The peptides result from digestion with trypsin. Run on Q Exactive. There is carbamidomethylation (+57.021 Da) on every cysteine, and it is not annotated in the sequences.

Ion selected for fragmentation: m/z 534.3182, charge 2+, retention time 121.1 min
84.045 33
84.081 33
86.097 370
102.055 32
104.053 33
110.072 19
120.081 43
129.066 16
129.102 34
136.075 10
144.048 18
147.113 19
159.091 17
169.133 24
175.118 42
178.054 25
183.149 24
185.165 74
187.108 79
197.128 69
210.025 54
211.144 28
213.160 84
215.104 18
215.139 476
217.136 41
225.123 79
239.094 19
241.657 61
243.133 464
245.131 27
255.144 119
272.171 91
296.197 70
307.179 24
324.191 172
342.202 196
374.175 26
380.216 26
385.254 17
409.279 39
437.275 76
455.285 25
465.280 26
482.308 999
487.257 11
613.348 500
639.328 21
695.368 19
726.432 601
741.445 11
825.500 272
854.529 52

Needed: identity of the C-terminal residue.
R (arginine).

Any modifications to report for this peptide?
No, there is none to report.

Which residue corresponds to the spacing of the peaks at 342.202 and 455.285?
Peak-to-peak difference 113.083; matches leucine or isoleucine (L/I), residue mass 113.084.

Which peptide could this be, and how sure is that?
ELVLMPLPR (0.99)

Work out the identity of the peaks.
imm E-H2O (84.05), imm L/I (86.10), a1 (102.06), imm M (104.05), y1 (175.12), internal-PL-CO (183.15), internal-LV-CO (185.17), internal-PL (211.14), internal-LV (213.16), a2 (215.14), internal-LM-CO (217.14), b2-H2O (225.12), y4²⁺ (241.66), b2 (243.13), internal-LM (245.13), y2-NH3 (255.14), y2 (272.17), y5²⁺ (307.18), b3-H2O (324.19), b3 (342.20), y3 (385.25), b4-H2O (437.28), b4 (455.29), y4-NH3 (465.28), y4 (482.31), y5 (613.35), y6 (726.43), y7 (825.50)

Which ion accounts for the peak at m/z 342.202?
What appears at m/z 342.202 is b3, namely the first 3 residues (ELV), charge 1+.